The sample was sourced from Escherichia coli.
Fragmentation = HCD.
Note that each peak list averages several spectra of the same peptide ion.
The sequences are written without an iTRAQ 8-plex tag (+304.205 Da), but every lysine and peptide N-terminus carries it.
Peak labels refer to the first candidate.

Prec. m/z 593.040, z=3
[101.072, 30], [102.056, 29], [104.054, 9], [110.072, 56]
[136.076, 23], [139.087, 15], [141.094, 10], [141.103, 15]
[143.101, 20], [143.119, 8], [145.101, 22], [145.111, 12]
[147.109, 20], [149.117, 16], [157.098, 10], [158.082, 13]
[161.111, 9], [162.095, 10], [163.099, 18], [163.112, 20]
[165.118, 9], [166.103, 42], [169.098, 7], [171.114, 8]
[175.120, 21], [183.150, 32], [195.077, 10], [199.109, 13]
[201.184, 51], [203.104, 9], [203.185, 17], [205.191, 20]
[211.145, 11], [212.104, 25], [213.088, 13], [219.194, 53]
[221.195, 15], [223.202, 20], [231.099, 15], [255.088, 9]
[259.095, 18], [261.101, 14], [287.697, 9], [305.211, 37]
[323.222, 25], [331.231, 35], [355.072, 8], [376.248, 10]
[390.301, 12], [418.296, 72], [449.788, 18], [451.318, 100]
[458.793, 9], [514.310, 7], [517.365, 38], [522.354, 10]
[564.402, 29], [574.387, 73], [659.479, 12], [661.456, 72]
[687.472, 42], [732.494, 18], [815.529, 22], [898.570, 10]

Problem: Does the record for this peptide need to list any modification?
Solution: None to report.

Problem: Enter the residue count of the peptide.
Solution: It has 11 residues.

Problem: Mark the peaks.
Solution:
y1: 451.318
y2: 564.402
y3: 661.456
y3 2+: 331.231
y4: 732.494
b1: 418.296
b2: 517.365
b3: 574.387
b4: 687.472
b5: 815.529
b6-H2O: 898.570
a1: 390.301
a4: 659.479
imm. Q: 101.072
imm. E: 102.056
cleaved tag: 305.211

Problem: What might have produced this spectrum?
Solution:
* IVGLQTEAPLK, probability 99%

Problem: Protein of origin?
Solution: Formate acetyltransferase 1 (pflB, P09373), residues 97 to 107.

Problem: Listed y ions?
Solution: y1, y2, y3 and y4.